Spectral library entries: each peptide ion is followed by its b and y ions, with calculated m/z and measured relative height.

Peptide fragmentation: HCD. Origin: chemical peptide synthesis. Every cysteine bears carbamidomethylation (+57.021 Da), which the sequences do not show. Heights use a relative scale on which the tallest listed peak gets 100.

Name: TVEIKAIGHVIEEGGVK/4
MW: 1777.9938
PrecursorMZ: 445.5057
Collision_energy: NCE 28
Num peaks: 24
147.113 39 y1
201.123 68 b2
330.166 15 b3
360.224 22 y4
446.258 96 y13^3
475.277 22 b9^2
483.952 25 y14^3
489.267 29 y5
512.775 21 y10^2
524.811 8 b10^2
526.966 46 y15^3
559.989 81 y16^3
569.317 19 y11^2
604.835 54 y12^2
618.309 64 y6
668.883 43 y13^2
710.396 6 b13^2
725.425 21 y14^2
731.393 100 y7
789.946 4 y15^2
812.488 6 b8
830.462 29 y8
949.547 4 b9
1024.542 7 y10

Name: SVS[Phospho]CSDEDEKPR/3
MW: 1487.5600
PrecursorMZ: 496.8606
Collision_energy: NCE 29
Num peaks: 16
175.119 21 y1
187.108 75 b2
265.158 52 y4^2
272.172 100 y2
322.672 14 y5^2
387.193 32 y6^2
400.267 33 y3
444.707 15 y7^2
488.223 78 y8^2
529.309 39 y4
568.238 51 y9^2
644.336 36 y5
651.737 70 y10^2
773.379 25 y6
888.406 36 y7
975.438 27 y8

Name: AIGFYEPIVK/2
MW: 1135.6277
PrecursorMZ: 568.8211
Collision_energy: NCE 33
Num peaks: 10
147.113 11 y1
185.128 29 b2
242.150 15 b3
246.181 11 y2
374.716 1 y6^2
456.318 66 y4
585.361 10 y5
748.424 38 y6
895.492 12 y7
952.514 100 y8

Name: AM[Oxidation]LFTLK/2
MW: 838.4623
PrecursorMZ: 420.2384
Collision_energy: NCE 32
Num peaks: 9
147.113 55 y1
219.080 49 b2
260.197 34 y2
332.164 11 b3
361.245 45 y3
384.720 6 y6^2
508.313 51 y4
621.397 100 y5
768.432 14 y6

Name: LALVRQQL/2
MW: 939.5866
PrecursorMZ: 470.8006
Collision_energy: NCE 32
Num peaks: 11
132.102 4 y1
185.128 44 b2
298.213 8 b3
378.740 2 y6^2
544.320 27 y4
553.382 4 b5
643.389 58 y5
681.441 4 b6
756.473 100 y6
809.499 5 b7
827.510 60 y7

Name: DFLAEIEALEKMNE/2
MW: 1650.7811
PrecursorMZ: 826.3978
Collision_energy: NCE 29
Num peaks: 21
148.060 19 y1
262.103 34 y2
263.103 100 b2
376.187 77 b3
393.144 10 y3
447.224 48 b4
521.239 45 y4
576.266 65 b5
650.281 41 y5
689.350 20 b6
763.365 30 y6
818.393 18 b7
834.403 38 y7
889.430 26 b8
963.445 51 y8
1002.514 13 b9
1076.529 30 y9
1131.557 12 b10
1205.572 23 y10
1276.609 22 y11
1390.692 13 b12